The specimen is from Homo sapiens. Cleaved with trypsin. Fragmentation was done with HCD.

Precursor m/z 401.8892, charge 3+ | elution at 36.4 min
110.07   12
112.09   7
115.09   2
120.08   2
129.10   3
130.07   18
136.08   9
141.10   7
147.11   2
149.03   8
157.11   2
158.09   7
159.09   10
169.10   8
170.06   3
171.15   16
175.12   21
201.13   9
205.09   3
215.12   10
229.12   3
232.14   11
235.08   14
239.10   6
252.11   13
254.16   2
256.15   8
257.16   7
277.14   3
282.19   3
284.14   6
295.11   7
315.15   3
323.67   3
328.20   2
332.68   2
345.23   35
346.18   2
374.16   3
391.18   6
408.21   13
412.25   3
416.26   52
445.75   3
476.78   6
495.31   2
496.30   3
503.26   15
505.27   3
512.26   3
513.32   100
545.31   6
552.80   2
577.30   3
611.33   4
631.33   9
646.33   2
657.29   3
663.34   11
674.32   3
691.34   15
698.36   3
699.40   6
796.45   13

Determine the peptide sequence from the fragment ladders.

Precursor m/z = 401.8892, charge = 3+, neutral mass = 1202.646 Da.

y series, read from the C-terminus, beginning at water plus a proton (19.018):
y1 175.12: +156.10 = R
y2 232.14: +57.02 = G
y3 345.23: +113.09 = L/I
y4 416.26: +71.03 = A
y5 513.32: +97.06 = P
y6 699.40: +186.08 = W
y7 796.45: +97.05 = P
From the last y ion up to MH+: 407.20 = a gap, not read here

Take a proton (1.007) as the start and read the b series from the N-terminus:
b2 252.11: +251.10 = possibly H + N
b3 408.21: +156.10 = R
b4 505.27: +97.06 = P
b5 691.34: +186.07 = W

Result: [251.10]RPWPALGR, incomplete where a mass is shown. Mass does not tell L from I, so L stands for either.

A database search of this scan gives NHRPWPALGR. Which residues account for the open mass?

Gap 251.10 -> NH (251.102)
Peptide mass: 1202.642 Da (calculated).

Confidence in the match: 0.99
Identified fragments: 513.32: y5+, 416.26: y4+, 345.23: y3+, 175.12: y1+, 691.34: b5+, 235.08: b2-NH3+, 796.45: y7+, 408.21: b3+, 252.11: b2+, 110.07: immonium H, 232.14: y2+, 159.09: immonium W, 215.12: y2-NH3+, 169.10: PA internal, 256.15: PW-CO internal, 141.10: PA-CO internal, 257.16: y5++, 158.09: y1-NH3+, 112.09: immonium R-NH3, 545.31: y9++, 699.40: y6+, 476.78: y8++, 284.14: PW internal, 391.18: b3-NH3+, 674.32: b5-NH3+, 282.19: PAL internal, 496.30: y5-NH3+, 505.27: b4+, 577.30: HRPW internal, 254.16: RP internal, 346.18: b5++, 157.11: y1-H2O+, 328.20: y3-NH3+